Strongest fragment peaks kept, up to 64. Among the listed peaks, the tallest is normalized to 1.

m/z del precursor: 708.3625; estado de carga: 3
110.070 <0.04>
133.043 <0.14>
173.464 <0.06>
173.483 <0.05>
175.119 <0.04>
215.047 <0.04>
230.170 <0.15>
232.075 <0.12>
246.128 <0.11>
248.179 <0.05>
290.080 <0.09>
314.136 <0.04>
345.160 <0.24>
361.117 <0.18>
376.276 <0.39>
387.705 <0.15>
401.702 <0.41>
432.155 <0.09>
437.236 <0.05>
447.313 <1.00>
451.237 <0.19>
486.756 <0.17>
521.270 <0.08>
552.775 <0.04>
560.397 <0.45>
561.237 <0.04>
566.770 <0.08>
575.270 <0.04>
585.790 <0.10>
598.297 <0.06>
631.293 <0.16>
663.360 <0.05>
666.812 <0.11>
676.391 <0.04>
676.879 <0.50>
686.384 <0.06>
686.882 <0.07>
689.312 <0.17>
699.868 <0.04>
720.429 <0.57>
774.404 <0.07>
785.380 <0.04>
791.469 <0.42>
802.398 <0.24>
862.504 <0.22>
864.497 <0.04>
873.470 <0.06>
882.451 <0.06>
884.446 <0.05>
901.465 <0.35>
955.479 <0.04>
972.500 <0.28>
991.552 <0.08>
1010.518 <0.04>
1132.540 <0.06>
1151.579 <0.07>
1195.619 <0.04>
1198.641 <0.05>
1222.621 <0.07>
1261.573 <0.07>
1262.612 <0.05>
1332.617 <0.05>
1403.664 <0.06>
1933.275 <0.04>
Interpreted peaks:
376.276	y1
447.313	y2
560.397	y3
720.429	y4
791.469	y5
862.504	y6
991.552	y7
1151.579	y8
1222.621	y9
575.270	b5
689.312	b6
345.160	b6++
802.398	b7
401.702	b7++
901.465	b8
451.237	b8++
972.500	b9
486.756	b9++
1132.540	b10
566.770	b10++
1261.573	b11
631.293	b11++
1332.617	b12
666.812	b12++
1403.664	b13
785.380	b7-NH3
884.446	b8-NH3
955.479	b9-NH3
774.404	a7
873.470	a8
232.075	int(AC[Carbamidomethyl])
290.080	int(C[Carbamidomethyl]E)
361.117	int(AC[Carbamidomethyl]E)
432.155	int(AC[Carbamidomethyl]EA)
110.070	imm. H
133.043	imm. C(cam)
230.170	cleaved tag
Match: HTHAQNLVAC[Carbamidomethyl]EAAC[Carbamidomethyl]IAK[TMT6plex] - near certain, 99%
Formula: C86[13C]4H148N27[15N]O27S2; Theoretical neutral mass: 2122.0615 Da; Mass error: +2.0 ppm; Explained intensity: 78%; Bond coverage: 12 of 16; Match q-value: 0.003; Source protein: Apple domain-containing protein (CHLRE_09g397660v5, A0A2K3DER4)

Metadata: Organism of origin: Chlamydomonas reinhardtii. Cells grown in TAP or nitrogen-free TAP under continuous light at 25 °C; extracellular vesicles isolated from culture medium and proteins analysed by LC-MS/MS on an Orbitrap Fusion. The sample: material: extracellular vesicles from culture medium. Peptides were generated by digestion with trypsin. The instrument was Orbitrap Fusion, and the fragmentation method was HCD.